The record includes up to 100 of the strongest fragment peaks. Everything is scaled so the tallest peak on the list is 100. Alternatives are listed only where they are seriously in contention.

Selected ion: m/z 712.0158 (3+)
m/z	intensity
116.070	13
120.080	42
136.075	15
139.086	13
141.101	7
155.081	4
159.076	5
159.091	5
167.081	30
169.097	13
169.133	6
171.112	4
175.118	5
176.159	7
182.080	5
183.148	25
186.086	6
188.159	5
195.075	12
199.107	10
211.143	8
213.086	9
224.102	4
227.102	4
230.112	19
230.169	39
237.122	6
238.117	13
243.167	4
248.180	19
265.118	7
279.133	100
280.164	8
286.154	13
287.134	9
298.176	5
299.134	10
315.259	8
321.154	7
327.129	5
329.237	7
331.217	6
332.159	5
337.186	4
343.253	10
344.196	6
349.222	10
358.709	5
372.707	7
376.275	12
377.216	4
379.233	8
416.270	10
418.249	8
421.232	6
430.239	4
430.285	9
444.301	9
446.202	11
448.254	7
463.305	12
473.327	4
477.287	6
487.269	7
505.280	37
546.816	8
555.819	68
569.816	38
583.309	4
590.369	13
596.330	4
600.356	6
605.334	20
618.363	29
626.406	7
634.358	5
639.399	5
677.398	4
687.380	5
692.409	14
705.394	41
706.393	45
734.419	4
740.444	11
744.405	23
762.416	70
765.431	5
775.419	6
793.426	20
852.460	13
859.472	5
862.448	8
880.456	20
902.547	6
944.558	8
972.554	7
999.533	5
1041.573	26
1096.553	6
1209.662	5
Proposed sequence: (tmt)-TSSISGPLS(ph)PAYTGQVPY
Probability correct: 99%
PTMs: a TMT 6/10/11-plex tag on the N-terminus and phosphorylation on S9; Formula: C90[13C]4H146N20[15N]O33P; Mass error: +1.0 ppm; Protein match: Isoform 2 of Spectrin beta chain, non-erythrocytic 1 (SPTBN1, Q01082-3); Residues: 6-23; Species: Homo sapiens
Fragment ions: imm(Y) at 136.075 | y1 at 182.080 | tag ion at 230.169 | y2 at 279.133 | TGQ internal at 287.134 | b1 at 331.217 | PAY internal at 332.159 | b2 at 418.249 | a3 at 477.287 | b3-18 at 487.269 | b3 at 505.280 | a4 at 590.369 | b4-18 at 600.356 | b4 at 618.363 | a5 at 677.398 | b5-18 at 687.380 | b5 at 705.394 | a6 at 734.419 | b6-18 at 744.405 | b6 at 762.416 | b7 at 859.472 | a8 at 944.558 | b8 at 972.554 | b9-98 at 1041.573 | b11-98 at 1209.662

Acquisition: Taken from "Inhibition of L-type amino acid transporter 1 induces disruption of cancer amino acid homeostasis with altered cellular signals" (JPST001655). Taxonomy: Homo sapiens. Experimental condition: material: biliary tract cancer cells; strain: KKU-213; time: 30 min; extract: Fe(III)-IMAC phosphopeptide enrichment. Proteolysis: trypsin. Instrument used: Q Exactive.